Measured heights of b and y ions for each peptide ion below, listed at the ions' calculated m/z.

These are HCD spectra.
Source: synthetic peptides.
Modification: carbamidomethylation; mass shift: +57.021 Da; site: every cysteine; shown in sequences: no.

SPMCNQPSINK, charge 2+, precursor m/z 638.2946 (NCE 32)
<peaks>
147.113: 48 (y1+)
185.092: 60 (b2+)
261.156: 71 (y2+)
558.325: 100 (y5+)
590.206: 20 (b5+)
594.779: 57 (y10++)
718.265: 47 (b6+)
800.426: 50 (y7+)
960.457: 68 (y8+)
1091.497: 65 (y9+)
</peaks>

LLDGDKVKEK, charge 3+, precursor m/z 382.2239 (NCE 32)
<peaks>
147.113: 78 (y1+)
227.175: 15 (b2+)
276.155: 40 (y2+)
316.211: 15 (y5++)
373.724: 9 (y6++)
402.235: 84 (y7++)
404.250: 50 (y3+)
459.748: 100 (y8++)
503.319: 57 (y4+)
516.290: 35 (y9++)
631.414: 32 (y5+)
746.441: 12 (y6+)
803.462: 50 (y7+)
918.489: 40 (y8+)
</peaks>

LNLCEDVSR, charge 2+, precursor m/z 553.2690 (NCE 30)
<peaks>
175.119: 8 (y1+)
228.134: 85 (b2+)
262.151: 13 (y2+)
341.218: 27 (b3+)
361.219: 19 (y3+)
383.163: 8 (y6++)
439.705: 10 (y7++)
476.246: 25 (y4+)
496.727: 5 (y8++)
605.289: 56 (y5+)
765.320: 100 (y6+)
844.387: 7 (b7+)
878.404: 98 (y7+)
992.447: 29 (y8+)
</peaks>

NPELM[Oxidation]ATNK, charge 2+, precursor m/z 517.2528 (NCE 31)
<peaks>
147.113: 14 (y1+)
212.103: 17 (b2+)
261.156: 12 (y2+)
341.146: 12 (b3+)
362.203: 12 (y3+)
433.241: 33 (y4+)
454.230: 4 (b4+)
460.231: 100 (y8++)
580.276: 25 (y5+)
601.265: 2 (b5+)
693.360: 44 (y6+)
773.350: 2 (b7+)
822.403: 22 (y7+)
919.455: 5 (y8+)
</peaks>

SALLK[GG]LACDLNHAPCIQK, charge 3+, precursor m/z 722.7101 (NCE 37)
<peaks>
147.113: 25 (y1+)
159.076: 38 (b2+)
272.160: 62 (b3+)
275.171: 21 (y2+)
385.245: 8 (b4+)
388.255: 15 (y3+)
540.785: 3 (y9++)
548.286: 9 (y4+)
598.298: 3 (y10++)
627.382: 4 (b5+)
645.339: 100 (y5+)
678.313: 10 (y11++)
713.832: 12 (y12++)
716.376: 36 (y6+)
770.374: 19 (y13++)
853.435: 18 (y7+)
891.443: 11 (y14++)
967.478: 12 (y8+)
1080.562: 6 (y9+)
1195.589: 8 (y10+)
1355.620: 6 (y11+)
1426.657: 9 (y12+)
1539.741: 5 (y13+)
</peaks>

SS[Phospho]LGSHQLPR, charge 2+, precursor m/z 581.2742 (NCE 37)
<peaks>
175.119: 26 (y1+)
272.172: 66 (y2+)
325.690: 38 (y5++)
369.206: 14 (y6++)
385.256: 42 (y3+)
397.717: 23 (y7++)
454.259: 11 (y8++)
513.314: 74 (y4+)
650.373: 46 (y5+)
737.405: 26 (y6+)
794.427: 100 (y7+)
907.511: 7 (y8+)
</peaks>

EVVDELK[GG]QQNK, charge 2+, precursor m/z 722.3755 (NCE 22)
<peaks>
147.113: 11 (y1+)
229.118: 42 (b2+)
261.156: 21 (y2+)
328.187: 19 (b3+)
389.214: 22 (y3+)
436.751: 2 (y6++)
443.214: 12 (b4+)
501.272: 7 (y7++)
517.273: 42 (y4+)
558.786: 26 (y8++)
572.256: 20 (b5+)
608.320: 100 (y9++)
649.323: 4 (b10++)
657.854: 7 (y10++)
685.340: 23 (b6+)
759.411: 62 (y5+)
872.495: 36 (y6+)
927.478: 28 (b7+)
1001.537: 29 (y7+)
1055.537: 14 (b8+)
1116.564: 75 (y8+)
1183.595: 13 (b9+)
1215.633: 33 (y9+)
1297.638: 9 (b10+)
</peaks>

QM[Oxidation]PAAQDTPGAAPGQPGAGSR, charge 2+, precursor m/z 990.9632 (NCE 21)
<peaks>
276.101: 27 (b2+)
544.284: 64 (y6+)
758.314: 9 (b7+)
826.417: 100 (y9+)
853.416: 82 (y19++)
859.361: 18 (b8+)
897.454: 27 (y10+)
1084.473: 9 (b11+)
1122.565: 64 (y13+)
1155.510: 36 (b12+)
1223.613: 18 (y14+)
1338.640: 9 (y15+)
1437.643: 18 (b15+)
1466.698: 9 (y16+)
1705.825: 27 (y19+)
</peaks>

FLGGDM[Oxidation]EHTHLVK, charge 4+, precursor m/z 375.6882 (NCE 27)
<peaks>
147.113: 66 (y1+)
180.136: 2 (y3++)
246.181: 41 (y2+)
248.666: 5 (y4++)
261.160: 24 (b2+)
299.190: 13 (y5++)
337.508: 7 (y8+++)
359.265: 23 (y3+)
367.719: 25 (y6++)
375.850: 32 (y9+++)
394.857: 94 (y10+++)
413.864: 52 (y11+++)
432.240: 20 (y7++)
451.559: 4 (y12+++)
496.324: 15 (y4+)
505.758: 58 (y8++)
563.271: 73 (y9++)
591.782: 39 (y10++)
597.372: 23 (y5+)
620.293: 100 (y11++)
734.431: 14 (y6+)
863.473: 7 (y7+)
</peaks>

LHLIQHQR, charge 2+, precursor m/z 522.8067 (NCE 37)
<peaks>
175.119: 14 (y1+)
251.150: 92 (b2+)
303.178: 7 (y2+)
364.234: 28 (b3+)
440.236: 9 (y3+)
466.265: 25 (y7++)
568.295: 21 (y4+)
681.379: 60 (y5+)
794.463: 100 (y6+)
</peaks>